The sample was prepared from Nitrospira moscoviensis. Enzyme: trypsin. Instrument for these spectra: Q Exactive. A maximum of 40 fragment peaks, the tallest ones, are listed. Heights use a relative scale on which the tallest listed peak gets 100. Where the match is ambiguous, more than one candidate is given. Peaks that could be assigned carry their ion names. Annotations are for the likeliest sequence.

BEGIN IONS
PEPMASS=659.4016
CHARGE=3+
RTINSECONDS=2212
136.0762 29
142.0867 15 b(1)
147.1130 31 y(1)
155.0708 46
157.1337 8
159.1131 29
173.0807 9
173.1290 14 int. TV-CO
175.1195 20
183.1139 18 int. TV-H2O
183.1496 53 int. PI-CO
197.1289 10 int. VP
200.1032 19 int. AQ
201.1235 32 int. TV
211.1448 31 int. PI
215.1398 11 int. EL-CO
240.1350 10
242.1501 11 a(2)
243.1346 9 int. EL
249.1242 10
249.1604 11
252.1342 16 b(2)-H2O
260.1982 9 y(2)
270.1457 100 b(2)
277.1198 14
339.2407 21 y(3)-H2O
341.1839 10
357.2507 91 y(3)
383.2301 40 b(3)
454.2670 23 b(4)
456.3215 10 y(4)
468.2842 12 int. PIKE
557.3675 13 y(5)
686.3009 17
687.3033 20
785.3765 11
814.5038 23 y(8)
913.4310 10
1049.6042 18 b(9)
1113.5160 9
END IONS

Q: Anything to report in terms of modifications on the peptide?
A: Yes; formylation on the N-terminus.

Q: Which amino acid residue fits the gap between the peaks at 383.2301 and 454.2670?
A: Measured gap 71.0369 versus residue mass 71.0371: a match to alanine (A).

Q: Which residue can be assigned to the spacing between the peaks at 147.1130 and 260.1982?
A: For a gap of 113.0852, the match is leucine or isoleucine (L/I), with residue mass 113.0841.

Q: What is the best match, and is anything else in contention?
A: (+27.99)-IQLAQPIKELGTVTVPIK (confidence 90%)